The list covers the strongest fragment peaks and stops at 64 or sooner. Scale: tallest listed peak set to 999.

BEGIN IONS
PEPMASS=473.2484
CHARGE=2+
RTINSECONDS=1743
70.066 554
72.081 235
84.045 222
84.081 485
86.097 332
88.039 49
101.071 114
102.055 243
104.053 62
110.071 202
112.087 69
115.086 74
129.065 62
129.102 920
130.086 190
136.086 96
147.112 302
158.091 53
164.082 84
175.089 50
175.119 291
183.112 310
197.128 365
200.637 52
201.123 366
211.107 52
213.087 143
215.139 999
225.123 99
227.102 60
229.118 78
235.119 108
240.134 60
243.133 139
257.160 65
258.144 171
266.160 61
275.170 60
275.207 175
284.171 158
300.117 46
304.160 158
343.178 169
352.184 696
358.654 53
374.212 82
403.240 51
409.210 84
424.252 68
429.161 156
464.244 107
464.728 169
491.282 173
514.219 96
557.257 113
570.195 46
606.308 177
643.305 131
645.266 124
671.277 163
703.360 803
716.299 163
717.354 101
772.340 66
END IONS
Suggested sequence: ELPDSEKK
P(correct): 99%
Other possibilities: -
Modified residues: none
Molecular formula: C40H68N10O16
Precursor mass error: +0.8 ppm
Protein match: Transcription factor A, mitochondrial (TFAM, F7FXP0)
Residues: 90-97
Species: Macaca mulatta
Order not fixed by the main ion series: E1-L2, S5-E6
Fragment ions: 215.139 = a2; 129.102 = y1-H2O; 703.360 = y6; 352.184 = y6^2; 70.066 = imm(P); 84.081 = imm(K-NH3); 86.097 = imm(L/I); 147.112 = y1; 102.055 = a1; 84.045 = imm(E-H2O); 130.086 = y1-NH3; 606.308 = y5; 275.207 = y2; 491.282 = y4; 258.144 = int. EK; 343.178 = y6-H2O^2; 429.161 = int. PDSE; 213.087 = int. PD; 243.133 = b2; 557.257 = int. PDSEK; 464.244 = precursor-H2O^2; 225.123 = b2-H2O; 240.134 = int. EK-H2O; 88.039 = imm(D); 300.117 = int. PDS

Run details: Species in the dataset: Macaca mulatta and Rattus norvegicus. Sample details: material: dorsolateral prefrontal cortex; time: 15.5 years of age; age group: young; extract: heat-stable fraction, total lysate (unenriched). Digestion: trypsin. Acquisition was done on Q Exactive.